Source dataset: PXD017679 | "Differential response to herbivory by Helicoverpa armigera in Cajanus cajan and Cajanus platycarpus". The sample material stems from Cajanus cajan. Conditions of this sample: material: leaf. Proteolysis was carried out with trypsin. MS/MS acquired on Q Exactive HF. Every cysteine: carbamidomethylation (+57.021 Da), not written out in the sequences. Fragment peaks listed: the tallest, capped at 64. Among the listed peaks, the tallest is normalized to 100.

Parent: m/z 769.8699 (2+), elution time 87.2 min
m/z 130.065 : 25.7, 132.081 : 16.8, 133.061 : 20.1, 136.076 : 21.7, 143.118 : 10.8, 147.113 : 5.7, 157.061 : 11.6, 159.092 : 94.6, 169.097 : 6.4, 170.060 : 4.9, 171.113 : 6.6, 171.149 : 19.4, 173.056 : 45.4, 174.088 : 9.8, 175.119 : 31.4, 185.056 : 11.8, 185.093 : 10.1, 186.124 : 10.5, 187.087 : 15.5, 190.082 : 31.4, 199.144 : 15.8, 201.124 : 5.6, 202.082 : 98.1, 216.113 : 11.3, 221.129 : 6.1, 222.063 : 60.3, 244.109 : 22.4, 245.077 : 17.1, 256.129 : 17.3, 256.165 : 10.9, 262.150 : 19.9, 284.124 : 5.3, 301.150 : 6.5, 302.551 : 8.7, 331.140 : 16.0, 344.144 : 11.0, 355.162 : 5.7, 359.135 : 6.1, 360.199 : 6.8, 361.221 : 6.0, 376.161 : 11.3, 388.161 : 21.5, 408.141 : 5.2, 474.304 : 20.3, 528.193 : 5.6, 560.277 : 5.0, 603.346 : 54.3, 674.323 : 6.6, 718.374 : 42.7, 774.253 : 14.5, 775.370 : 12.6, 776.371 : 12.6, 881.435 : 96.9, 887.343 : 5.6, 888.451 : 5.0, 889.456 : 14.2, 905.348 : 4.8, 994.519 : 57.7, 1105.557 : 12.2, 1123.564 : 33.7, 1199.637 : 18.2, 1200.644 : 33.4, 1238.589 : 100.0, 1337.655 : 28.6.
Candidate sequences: {"SNVDELYDELVSR": "near certain, 99%"}
Formula: C65H103N17O26; Calculated mass: 1537.7260 Da; Matched intensity: 50%; From protein: Uridine kinase C227.14 family (KK1_000991, A0A151SJ88)
Explained peaks:
175.119: y1
262.150: y2
361.221: y3
474.304: y4
603.346: y5
718.374: y6
881.435: y7
994.519: y8
1123.564: y9
1238.589: y10
1337.655: y11
202.082: b2
301.150: b3
1105.557: y9-H2O
185.056: b2-NH3
284.124: b3-NH3
528.193: b5-NH3
174.088: a2
245.077: int(DE)
344.144: int(VDE)
408.141: int(YDE)
136.076: imm Y
Likely interfering peptide: VVGIDLGTTNSAVAAMEGGKPTIITNAEGQR (4+, m/z 768.40): b2 199.144, b3 256.165, y3 360.199, y5 560.277, y6 674.323, y7 775.370, y8 888.451, y11 1199.637